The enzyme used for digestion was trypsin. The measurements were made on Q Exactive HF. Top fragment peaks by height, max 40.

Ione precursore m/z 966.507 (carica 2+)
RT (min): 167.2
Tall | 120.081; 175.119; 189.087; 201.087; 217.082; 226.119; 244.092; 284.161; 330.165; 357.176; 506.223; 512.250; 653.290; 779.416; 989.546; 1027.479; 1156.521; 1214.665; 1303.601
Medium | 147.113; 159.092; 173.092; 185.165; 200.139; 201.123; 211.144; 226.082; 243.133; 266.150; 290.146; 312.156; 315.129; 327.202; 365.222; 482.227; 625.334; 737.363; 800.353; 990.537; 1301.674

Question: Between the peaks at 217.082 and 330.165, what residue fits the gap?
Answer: Observed 113.083, residue mass 113.084, matched to leucine or isoleucine (L/I).

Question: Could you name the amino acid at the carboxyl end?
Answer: K (lysine).

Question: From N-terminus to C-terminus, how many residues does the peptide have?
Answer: 17 residues long.

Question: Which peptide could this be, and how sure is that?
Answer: SELSTLSPQPLWDIFAK, very high, 99%

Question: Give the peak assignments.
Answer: 147.113 y1 +K; 365.222 y3 +FA; 779.416 y6 +WDI; 989.546 y8 +PL; 1214.665 y10 +PQ; 1301.674 y11 +S; 217.082 b2 +SE; 330.165 b3 +L; 200.139 y2-18; 201.123 y2-17; 312.156 b3-18; 189.087 a2; 512.250 internal PLWD; 625.334 internal PLWDI; 737.363 internal PQPLWD; 120.081 imm. F; 159.092 imm. W
Apparently also in the isolation window: EAAENLFENLFFSEDR [z=2] - 175.119 y1; 201.087 b2; 290.146 y2; 506.223 y4; 653.290 y5; 800.353 y6; 1027.479 y8; 1156.521 y9; 1303.601 y10